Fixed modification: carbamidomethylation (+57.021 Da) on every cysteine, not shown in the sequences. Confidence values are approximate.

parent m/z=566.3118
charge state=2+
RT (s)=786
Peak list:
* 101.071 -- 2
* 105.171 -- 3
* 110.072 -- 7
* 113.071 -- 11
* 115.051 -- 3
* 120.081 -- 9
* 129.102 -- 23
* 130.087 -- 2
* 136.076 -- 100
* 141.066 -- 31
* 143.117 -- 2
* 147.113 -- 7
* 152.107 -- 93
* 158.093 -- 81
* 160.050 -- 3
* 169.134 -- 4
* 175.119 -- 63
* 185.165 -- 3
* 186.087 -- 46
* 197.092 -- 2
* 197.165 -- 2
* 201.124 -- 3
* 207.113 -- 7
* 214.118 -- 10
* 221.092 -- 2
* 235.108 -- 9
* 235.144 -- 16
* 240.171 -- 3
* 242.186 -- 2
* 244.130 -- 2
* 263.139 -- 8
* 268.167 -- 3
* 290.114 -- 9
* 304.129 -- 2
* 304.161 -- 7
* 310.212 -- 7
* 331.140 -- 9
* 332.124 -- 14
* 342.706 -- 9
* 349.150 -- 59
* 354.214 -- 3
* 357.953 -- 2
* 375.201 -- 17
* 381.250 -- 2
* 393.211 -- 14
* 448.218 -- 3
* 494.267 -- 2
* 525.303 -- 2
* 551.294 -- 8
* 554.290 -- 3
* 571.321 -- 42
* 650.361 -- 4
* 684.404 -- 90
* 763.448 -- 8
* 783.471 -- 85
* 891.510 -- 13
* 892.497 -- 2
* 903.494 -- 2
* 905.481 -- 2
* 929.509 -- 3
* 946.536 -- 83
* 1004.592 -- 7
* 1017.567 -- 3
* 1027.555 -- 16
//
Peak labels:
* 175.119 = y1 +R
* 304.161 = y2 +E
* 375.201 = y3 +A
* 571.321 = y4 +K[Crotonyl]
* 684.404 = y5 +I
* 342.706 = y5²⁺
* 783.471 = y6 +V
* 946.536 = y7 +Y
* 1017.567 = y8 +A
* 186.087 = b2 +NA
* 349.150 = b3 +Y
* 448.218 = b4 +V
* 554.290 = y4-NH3
* 929.509 = y7-NH3
* 331.140 = b3-H2O
* 332.124 = b3-NH3
* 158.093 = a2
* 207.113 = internal AY-CO
* 235.108 = internal AY
* 235.144 = internal YV-CO
* 240.171 = internal K[Crotonyl]A-CO
* 263.139 = internal YV
* 268.167 = internal K[Crotonyl]A
* 310.212 = internal IK[Crotonyl]
* 381.250 = internal IK[Crotonyl]A
* 136.076 = immonium Y
Proposed peptides:
1. NAYVIK[Crotonyl]AER (near certain)
Modifications: crotonylation on K6 | Chemical formula: C51H82N14O15 | Cleavages seen: 8 of 8 | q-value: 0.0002 | From protein: Glutamine--tRNA ligase (glnS, Q8X9H8) | Position in protein: 414-422 | Species: Escherichia coli | Order not fixed by the main ion series: none

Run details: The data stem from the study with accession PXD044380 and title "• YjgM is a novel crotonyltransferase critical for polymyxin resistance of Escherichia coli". Sample: Escherichia coli. The study asks whether lysine crotonylation occurs in Escherichia coli and how the crotonyltransferase YjgM affects polymyxin resistance through crotonylation of PmrA. Crotonylated peptides were enriched from whole-cell protein digests and analysed by LC-MS/MS. Only one wild-type run is deposited here. Whole-cell protein digested with trypsin; crotonyl-lysine peptides enriched with anti-crotonyl resin; nanoLC on a 15 cm C18 column with a 40 min gradient; NSI Q Exactive Plus MS/MS. Conditions of this sample: material: whole-cell protein; genotype: wild type; extract: crotonyl-lysine peptide enrichment. Digestion enzyme: trypsin. Ions fragmented via HCD.